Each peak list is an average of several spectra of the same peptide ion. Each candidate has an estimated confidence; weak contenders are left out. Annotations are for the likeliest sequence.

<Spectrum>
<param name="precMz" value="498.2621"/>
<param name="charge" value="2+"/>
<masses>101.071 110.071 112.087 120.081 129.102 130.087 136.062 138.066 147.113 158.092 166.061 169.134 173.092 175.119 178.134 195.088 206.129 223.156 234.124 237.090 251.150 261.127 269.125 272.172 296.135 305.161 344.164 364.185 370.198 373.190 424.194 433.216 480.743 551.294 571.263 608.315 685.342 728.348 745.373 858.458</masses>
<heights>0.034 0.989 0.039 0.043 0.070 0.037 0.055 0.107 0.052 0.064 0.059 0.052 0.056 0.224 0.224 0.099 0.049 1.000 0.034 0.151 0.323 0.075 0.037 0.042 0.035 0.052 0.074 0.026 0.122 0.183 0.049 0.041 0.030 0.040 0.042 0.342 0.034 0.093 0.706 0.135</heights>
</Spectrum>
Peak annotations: immonium Q (101.071), immonium H (110.071), immonium R-NH3 (112.087), immonium F (120.081), y(1)-NH3 (158.092), y(1) (175.119), int HG (195.088), a(2) (223.156), b(2) (251.150), int HGT (296.135), y(2)-NH3 (305.161), y(6)-H2O++ (364.185), b(3)-H2O (370.198), y(6)++ (373.190), int HGTQ (424.194), y(3)-NH3 (433.216), y(4) (551.294), y(5) (608.315), y(6)-NH3 (728.348), y(6) (745.373), y(7) (858.458)
Proposed peptide: HIHGTQFR
Estimated confidence: 99%
Alternative assignments: none
Modifications: none | Elemental formula: C44H66N16O11 | Intensity explained: 78% | Bond coverage: 5 of 7 | Species: Escherichia coli | Residues the ladder does not order: T5-F7

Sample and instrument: The sample under study is from Escherichia coli. For these spectra the fragmentation method was HCD.